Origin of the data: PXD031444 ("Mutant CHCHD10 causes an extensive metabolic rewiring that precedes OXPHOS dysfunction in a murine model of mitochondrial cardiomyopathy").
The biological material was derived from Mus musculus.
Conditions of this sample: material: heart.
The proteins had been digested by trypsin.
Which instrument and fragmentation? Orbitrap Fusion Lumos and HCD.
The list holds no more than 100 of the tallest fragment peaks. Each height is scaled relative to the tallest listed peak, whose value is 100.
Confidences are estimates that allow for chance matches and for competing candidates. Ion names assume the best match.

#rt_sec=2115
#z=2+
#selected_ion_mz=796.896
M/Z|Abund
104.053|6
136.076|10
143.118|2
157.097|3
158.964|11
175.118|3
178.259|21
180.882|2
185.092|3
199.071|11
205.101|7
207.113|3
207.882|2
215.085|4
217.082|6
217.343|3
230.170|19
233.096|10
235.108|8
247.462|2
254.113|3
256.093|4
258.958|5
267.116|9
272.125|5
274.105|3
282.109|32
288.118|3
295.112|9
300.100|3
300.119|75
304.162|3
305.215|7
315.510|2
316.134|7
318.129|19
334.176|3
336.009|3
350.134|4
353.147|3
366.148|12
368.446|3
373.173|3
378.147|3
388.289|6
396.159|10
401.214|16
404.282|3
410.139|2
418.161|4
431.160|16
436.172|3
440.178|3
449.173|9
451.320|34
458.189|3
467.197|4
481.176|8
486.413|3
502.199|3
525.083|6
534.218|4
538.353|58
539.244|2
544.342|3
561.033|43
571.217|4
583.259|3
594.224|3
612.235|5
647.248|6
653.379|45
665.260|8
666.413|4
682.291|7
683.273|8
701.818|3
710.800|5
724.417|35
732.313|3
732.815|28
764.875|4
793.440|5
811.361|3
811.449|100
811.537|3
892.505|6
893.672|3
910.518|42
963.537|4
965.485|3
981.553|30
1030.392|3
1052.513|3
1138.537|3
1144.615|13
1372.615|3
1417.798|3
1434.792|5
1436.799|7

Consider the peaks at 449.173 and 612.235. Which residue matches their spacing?
The spacing comes out at 163.062. That corresponds to tyrosine (Y), residue mass 163.063.

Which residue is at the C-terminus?
Lysine (K)

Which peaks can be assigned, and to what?
451.320  y1
538.353  y2
653.379  y3
724.417  y4
811.449  y5
910.518  y6
981.553  y7
1144.615  y8
217.082  b2
318.129  b3
449.173  b4
612.235  b5
683.273  b6
793.440  y5-H2O
892.505  y6-H2O
963.537  y7-H2O
199.071  b2-H2O
300.119  b3-H2O
431.160  b4-H2O
594.224  b5-H2O
665.260  b6-H2O
205.101  TM-CO internal
207.113  YA-CO internal
215.085  TM-H2O internal
233.096  TM internal
235.108  YA internal
256.093  SAD-H2O internal
267.116  MY-CO internal
274.105  SAD internal
295.112  MY internal
334.176  YAV internal
366.148  MYA internal
373.173  VSAD internal
378.147  TMY-H2O internal
396.159  TMY internal
467.197  TMYA internal
104.053  imm(M)
136.076  imm(Y)
305.215  cleaved tag

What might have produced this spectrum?
  DTTMYAVSADSK[+304.2071], secure, 99%